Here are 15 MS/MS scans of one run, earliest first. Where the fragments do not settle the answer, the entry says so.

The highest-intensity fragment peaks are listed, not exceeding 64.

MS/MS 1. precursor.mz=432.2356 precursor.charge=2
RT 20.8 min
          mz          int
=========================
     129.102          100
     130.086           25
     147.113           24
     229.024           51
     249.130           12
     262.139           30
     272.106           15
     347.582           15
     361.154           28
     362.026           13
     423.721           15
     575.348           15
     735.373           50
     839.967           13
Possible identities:
* KC(cam)SLIDK	0.99
Assigned peaks:
y1-18 129.102
y1-17 130.086
y1 147.113
y2 262.139
b2-17 272.106
C(cam)SL internal 361.154
precursor-17(2+) 423.721
y5 575.348
y6 735.373

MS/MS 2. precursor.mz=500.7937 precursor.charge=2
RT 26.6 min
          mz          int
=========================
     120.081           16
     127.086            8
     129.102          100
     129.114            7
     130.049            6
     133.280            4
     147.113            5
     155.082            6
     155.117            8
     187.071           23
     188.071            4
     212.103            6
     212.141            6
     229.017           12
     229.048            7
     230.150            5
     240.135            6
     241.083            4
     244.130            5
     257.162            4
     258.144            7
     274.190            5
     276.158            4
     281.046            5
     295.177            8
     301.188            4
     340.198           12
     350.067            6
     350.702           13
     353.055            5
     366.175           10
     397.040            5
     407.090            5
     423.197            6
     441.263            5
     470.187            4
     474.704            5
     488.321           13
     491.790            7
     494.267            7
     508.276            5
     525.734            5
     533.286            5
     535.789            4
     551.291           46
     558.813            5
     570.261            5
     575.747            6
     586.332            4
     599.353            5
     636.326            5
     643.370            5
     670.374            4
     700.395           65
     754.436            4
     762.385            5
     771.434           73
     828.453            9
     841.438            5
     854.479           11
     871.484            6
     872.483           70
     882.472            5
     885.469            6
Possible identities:
* KTAPDVLRT	0.99
Assigned peaks:
imm(R) 129.114
b2-18 212.141
b2 230.150
b3 301.188
y6(2+) 350.702
b8(2+) 441.263
y4 488.321
precursor-18(2+) 491.790
y6 700.395
y7 771.434
y8-18 854.479
y8 872.483

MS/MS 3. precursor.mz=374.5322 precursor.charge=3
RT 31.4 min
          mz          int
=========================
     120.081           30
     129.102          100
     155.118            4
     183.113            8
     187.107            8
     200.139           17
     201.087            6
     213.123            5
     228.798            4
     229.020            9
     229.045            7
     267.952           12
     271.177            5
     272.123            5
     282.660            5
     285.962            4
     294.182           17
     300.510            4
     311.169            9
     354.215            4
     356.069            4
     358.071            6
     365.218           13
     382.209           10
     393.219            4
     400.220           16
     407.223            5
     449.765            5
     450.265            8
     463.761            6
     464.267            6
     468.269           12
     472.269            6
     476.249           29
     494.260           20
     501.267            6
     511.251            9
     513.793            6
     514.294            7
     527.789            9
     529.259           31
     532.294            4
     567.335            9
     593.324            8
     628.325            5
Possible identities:
* KAAEEVEAKF	0.99
Assigned peaks:
imm(F) 120.081
y3(2+) 183.113
b2 200.139
AE internal 201.087
b3 271.177
AAE internal 272.123
y2 294.182
y3 365.218
b4-18 382.209
b4 400.220
y4-18 476.249
y4 494.260
a5 501.267
b5-18 511.251
b5 529.259
y5 593.324
b6 628.325

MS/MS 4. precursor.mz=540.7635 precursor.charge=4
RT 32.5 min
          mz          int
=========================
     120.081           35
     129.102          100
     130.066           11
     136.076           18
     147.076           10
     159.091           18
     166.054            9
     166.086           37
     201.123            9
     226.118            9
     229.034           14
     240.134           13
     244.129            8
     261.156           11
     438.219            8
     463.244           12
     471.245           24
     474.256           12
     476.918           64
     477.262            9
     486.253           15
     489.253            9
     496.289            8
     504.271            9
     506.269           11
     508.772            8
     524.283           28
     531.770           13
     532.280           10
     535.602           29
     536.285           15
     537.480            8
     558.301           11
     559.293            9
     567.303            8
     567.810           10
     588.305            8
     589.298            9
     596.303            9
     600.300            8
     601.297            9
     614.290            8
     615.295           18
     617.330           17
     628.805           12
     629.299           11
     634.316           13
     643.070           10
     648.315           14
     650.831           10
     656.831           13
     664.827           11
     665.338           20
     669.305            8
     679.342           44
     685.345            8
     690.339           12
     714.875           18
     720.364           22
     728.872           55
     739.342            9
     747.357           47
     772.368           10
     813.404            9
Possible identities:
* KDLEEWNQRQSEQVEKN	0.90
Assigned peaks:
imm(W) 159.091
b2-18 226.118
b2 244.129
y2 261.156
b4 486.253
y9(2+) 559.293
b9(2+) 600.300
b5 615.295
y5 617.330
b12(2+) 772.368

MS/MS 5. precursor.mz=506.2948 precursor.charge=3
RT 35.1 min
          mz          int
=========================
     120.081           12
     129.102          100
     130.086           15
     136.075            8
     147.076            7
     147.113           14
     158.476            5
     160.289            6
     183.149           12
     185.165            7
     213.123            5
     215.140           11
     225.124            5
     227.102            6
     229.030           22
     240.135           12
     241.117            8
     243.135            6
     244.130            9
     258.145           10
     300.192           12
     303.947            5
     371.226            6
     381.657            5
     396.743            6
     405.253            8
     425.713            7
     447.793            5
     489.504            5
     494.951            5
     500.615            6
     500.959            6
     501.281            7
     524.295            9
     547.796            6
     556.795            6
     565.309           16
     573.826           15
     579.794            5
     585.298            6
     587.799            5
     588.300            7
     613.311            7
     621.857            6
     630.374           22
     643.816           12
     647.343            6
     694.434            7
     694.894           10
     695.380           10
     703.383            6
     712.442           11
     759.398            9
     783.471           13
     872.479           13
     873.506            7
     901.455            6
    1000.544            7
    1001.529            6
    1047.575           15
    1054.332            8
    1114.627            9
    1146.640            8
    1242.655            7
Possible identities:
* KEIVSSTRLDLQK	0.99
Assigned peaks:
y1-18 129.102
y1-17 130.086
y1 147.113
b2-18 240.135
b2-17 241.117
y4-18(2+) 243.135
b2 258.145
IVS internal 300.192
b3 371.226
precursor-17(3+) 500.615
y9(2+) 524.295
b10-17(2+) 556.795
b10(2+) 565.309
y10(2+) 573.826
b11(2+) 621.857
y11(2+) 630.374
y12(2+) 694.894
y7 873.506
y9 1047.575
y10 1146.640

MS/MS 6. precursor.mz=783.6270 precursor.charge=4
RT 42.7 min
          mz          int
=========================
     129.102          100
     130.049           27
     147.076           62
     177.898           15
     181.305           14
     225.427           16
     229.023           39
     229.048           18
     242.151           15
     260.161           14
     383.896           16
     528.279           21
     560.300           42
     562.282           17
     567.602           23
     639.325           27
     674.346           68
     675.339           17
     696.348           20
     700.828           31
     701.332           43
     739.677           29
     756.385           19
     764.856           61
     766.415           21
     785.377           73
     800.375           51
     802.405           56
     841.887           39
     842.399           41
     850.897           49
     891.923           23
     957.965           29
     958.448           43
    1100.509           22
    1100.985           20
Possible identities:
* KQEAKEPAQC(cam)TEQATVDTNSLQNGDKLQ	0.90
Assigned peaks:
y1-17 130.049
y1 147.076
y2-18 242.151
y2 260.161
y5 560.300
b15(3+) 567.602
y6 674.346
b12(2+) 700.828
b12(2+)+i 701.332
b20(3+) 739.677
b13(2+) 764.856
y7-17 785.377
b14(2+) 800.375
y7 802.405
b15-18(2+) 841.887
b15(2+) 850.897
b16-17(2+) 891.923

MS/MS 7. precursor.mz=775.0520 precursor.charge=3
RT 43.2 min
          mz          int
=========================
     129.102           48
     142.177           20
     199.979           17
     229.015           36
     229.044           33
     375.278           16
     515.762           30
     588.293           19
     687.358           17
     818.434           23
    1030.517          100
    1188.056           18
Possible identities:
* KEDSKTFDQLTPDESKERLG	0.60
Assigned peaks:
y9(2+) 515.762
b5 588.293
y7 818.434
y9 1030.517

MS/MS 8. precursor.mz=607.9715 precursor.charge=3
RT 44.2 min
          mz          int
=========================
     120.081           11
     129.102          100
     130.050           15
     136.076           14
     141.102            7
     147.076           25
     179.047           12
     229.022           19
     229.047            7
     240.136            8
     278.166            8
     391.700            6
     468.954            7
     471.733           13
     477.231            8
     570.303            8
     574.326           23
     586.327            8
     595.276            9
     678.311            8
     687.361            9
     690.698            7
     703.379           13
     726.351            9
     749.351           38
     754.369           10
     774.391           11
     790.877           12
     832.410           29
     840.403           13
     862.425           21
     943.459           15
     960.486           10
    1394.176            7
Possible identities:
* KEQYEALQEETRVAQ	0.99
Assigned peaks:
y1-17 130.050
imm(Y) 136.076
y1 147.076
b2-18 240.136
y8-18(2+) 471.733
y5 574.326
b5 678.311
y6 703.379
b6 749.351
y7 832.410
b7 862.425
y8-17 943.459
y8 960.486

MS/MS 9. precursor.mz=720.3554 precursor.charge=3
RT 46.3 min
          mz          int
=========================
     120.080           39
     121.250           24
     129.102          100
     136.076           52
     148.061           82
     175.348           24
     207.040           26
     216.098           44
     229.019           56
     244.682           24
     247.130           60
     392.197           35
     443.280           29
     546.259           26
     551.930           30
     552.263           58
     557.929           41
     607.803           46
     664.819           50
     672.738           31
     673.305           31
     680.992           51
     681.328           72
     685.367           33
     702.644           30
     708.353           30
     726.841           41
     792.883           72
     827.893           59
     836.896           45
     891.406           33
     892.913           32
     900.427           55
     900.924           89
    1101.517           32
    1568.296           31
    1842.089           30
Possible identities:
* KQLDDKDEEINQQSQLVE	0.90
Assigned peaks:
b2-18(2+) 120.080
y1 148.061
y2 247.130
b10(2+) 607.803
b11(2+) 664.819
b13(2+) 792.883
b14-17(2+) 827.893
b15(2+) 900.427
b15(2+)+i 900.924
b9 1101.517

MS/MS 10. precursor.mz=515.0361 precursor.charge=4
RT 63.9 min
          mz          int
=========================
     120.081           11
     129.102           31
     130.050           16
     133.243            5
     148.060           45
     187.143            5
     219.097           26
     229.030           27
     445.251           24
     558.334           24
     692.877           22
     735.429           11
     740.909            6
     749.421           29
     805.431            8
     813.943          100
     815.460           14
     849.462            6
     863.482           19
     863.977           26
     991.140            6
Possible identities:
* KKLELSDNRVSGGLEVLAE	0.90
Assigned peaks:
b2(2+) 129.102
y1-18 130.050
y1 148.060
y2 219.097
b13(2+) 692.877
b14-17(2+) 740.909
b14(2+) 749.421
b15-17(2+) 805.431
b15(2+) 813.943
b16(2+) 863.482
b16(2+)+i 863.977

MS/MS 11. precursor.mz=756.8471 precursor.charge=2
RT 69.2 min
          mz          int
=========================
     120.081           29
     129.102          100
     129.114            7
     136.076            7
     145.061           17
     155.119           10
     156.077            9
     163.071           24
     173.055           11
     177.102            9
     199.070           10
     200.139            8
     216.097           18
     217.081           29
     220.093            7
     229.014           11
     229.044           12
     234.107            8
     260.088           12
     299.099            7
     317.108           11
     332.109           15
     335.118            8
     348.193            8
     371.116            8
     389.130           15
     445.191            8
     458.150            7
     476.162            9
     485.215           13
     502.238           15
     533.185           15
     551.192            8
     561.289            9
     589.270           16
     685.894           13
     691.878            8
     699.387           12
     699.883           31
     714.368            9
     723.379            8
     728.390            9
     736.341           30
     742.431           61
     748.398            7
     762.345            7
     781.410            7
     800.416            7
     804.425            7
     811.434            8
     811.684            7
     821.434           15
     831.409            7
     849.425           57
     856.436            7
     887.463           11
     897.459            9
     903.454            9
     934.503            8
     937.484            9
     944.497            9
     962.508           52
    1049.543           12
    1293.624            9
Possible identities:
* KC(cam)NVSFLLSEDGSG	0.90
Assigned peaks:
imm(F) 120.081
y2-18 145.061
y2 163.071
y3 220.093
DGS internal 260.088
y4-18 317.108
SED internal 332.109
y4 335.118
SFL internal 348.193
SEDG internal 389.130
LSED internal 445.191
b4-17 485.215
b4 502.238
y6-18 533.185
y6 551.192
b5 589.270
b6 736.341
a7 821.434
b7-18 831.409
b7 849.425
b8-18 944.497
b8 962.508
b9 1049.543
b11 1293.624

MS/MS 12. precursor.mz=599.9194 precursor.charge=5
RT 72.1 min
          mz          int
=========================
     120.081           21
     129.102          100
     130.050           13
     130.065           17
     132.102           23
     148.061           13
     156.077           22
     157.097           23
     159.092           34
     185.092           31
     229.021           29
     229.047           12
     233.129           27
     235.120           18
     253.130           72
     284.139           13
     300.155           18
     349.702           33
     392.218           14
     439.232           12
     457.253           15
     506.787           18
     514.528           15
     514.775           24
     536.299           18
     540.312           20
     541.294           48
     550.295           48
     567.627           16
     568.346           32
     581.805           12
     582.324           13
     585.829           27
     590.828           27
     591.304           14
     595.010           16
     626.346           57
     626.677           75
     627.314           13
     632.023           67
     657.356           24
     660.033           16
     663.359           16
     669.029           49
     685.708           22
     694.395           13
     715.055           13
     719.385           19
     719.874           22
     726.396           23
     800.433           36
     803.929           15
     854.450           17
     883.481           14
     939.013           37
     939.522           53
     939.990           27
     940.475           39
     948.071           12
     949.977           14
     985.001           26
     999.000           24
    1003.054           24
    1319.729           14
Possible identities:
* KISNPWQSPSGTLPALRTSHGEVISVPH	0.90
Assigned peaks:
y1 156.077
imm(W) 159.092
y2-18 235.120
y2 253.130
y4 439.232
b5 540.312
y11(2+) 581.805
y20(3+) 685.708
b6 726.396
y15(2+) 800.433
b7 854.450

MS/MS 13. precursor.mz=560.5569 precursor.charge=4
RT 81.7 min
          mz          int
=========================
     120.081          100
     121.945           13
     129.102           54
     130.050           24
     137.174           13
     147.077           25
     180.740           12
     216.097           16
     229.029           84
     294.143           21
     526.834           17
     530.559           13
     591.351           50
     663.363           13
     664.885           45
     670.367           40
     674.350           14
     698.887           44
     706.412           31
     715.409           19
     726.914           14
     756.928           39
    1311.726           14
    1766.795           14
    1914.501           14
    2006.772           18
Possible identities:
* KIQKDRLVAEFTTSLTNFQ	0.90
Assigned peaks:
imm(F) 120.081
y1-17 130.050
y1 147.077
TN internal 216.097
y2 294.143
b9(2+) 526.834
b10(2+) 591.351
b11(2+) 664.885
b12(2+) 715.409
b13-18(2+) 756.928
b11-17 1311.726

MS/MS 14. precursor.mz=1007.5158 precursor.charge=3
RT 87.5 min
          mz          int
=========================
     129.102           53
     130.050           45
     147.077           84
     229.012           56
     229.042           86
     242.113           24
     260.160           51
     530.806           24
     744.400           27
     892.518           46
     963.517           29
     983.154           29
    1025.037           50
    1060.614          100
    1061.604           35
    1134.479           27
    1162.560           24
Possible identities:
* KPTPIQLNPAPDGSAVNGTSSAETNLEALQ	0.60
Assigned peaks:
y1-17 130.050
y1 147.077
y2 260.160
b10(2+) 530.806
b15(2+) 744.400
b8 892.518
b10 1060.614
y11 1162.560

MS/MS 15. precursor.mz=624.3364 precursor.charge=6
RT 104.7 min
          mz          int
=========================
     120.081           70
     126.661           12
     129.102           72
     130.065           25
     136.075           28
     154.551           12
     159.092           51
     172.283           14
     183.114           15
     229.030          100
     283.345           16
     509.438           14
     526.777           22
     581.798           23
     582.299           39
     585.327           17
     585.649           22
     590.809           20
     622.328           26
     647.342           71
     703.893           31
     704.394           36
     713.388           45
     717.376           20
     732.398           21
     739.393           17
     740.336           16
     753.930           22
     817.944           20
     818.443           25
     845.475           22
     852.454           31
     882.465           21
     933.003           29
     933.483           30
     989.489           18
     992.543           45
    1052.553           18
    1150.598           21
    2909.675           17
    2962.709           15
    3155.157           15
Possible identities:
* KAEPDVKKLEDQLQGGQLEEVILQAEHELNLAR	0.90
Assigned peaks:
b2-17 183.114
y9(2+) 526.777
y10-18(2+) 581.798
y10-17(2+) 582.299
y10(2+) 590.809
b17(3+) 622.328
y11(2+) 647.342
y12(2+) 703.893
y12(2+)+i 704.394
b13-17(2+) 739.393
y14(2+) 817.944
y14(2+)+i 818.443
y7 852.454
y15(2+) 882.465
b17(2+) 933.003
y9 1052.553

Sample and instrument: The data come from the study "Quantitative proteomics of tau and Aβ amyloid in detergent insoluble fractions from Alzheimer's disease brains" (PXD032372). This one is from Homo sapiens. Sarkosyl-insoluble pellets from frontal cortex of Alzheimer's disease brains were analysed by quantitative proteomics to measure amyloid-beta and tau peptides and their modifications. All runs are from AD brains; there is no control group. Sample details: material: frontal cortex; clinical group: Alzheimer's disease. The enzyme used for digestion was Lys-N. Setup: Orbitrap Eclipse, HCD.